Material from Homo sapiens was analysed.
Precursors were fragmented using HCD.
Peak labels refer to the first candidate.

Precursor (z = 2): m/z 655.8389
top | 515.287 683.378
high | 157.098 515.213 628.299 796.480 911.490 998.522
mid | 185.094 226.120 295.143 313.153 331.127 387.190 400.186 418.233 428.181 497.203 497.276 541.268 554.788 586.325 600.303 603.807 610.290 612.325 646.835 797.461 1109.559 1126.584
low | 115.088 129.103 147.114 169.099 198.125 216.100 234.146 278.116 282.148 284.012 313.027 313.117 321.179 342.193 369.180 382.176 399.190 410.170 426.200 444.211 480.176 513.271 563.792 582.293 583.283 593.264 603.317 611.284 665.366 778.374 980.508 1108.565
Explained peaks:
| m/z | ion |
|---|---|
| 147.114 | y(1) |
| 234.146 | y(2) |
| 321.179 | y(3) |
| 418.233 | y(4) |
| 515.287 | y(5) |
| 586.325 | y(6) |
| 683.378 | y(7) |
| 342.193 | y(7)^2 |
| 911.490 | y(9) |
| 998.522 | y(10) |
| 1126.584 | y(11) |
| 563.792 | y(11)^2 |
| 612.325 | y(12)^2 |
| 185.094 | b(2) |
| 313.153 | b(3) |
| 400.186 | b(4) |
| 515.213 | b(5) |
| 628.299 | b(6) |
| 129.103 | y(1)-H2O |
| 497.276 | y(5)-H2O |
| 665.366 | y(7)-H2O |
| 980.508 | y(10)-H2O |
| 1108.565 | y(11)-H2O |
| 1109.559 | y(11)-NH3 |
| 554.788 | y(11)-H2O^2 |
| 603.317 | y(12)-H2O^2 |
| 603.807 | y(12)-NH3^2 |
| 295.143 | b(3)-H2O |
| 382.176 | b(4)-H2O |
| 497.203 | b(5)-H2O |
| 610.290 | b(6)-H2O |
| 778.374 | b(8)-H2O |
| 157.098 | a(2) |
| 600.303 | a(6) |
| 646.835 | precursor-H2O^2 |
| 169.099 | int. PA |
| 198.125 | int. PQ-CO |
| 216.100 | int. QS |
| 226.120 | int. PQ |
| 282.148 | int. PPS |
| 313.117 | int. QSD-H2O |
| 331.127 | int. QSD |
| 369.180 | int. PPSS |
| 428.181 | int. PQSD |
| 444.211 | int. QSDI |
| 541.268 | int. PQSDI |
Sequences that fit:
1. SPQSDIPAPPSSK - confident
Mods: none | Molecular formula: C56H91N15O21 | Calculated mass: 1309.6514 Da | Error: +9.0 ppm | Explained intensity: 91% | Backbone bonds with an ion: 12 of 12 | Source protein: Neutrophil cytosol factor 2 (NCF2, P19878) | Location: 312-324 | Organism: Homo sapiens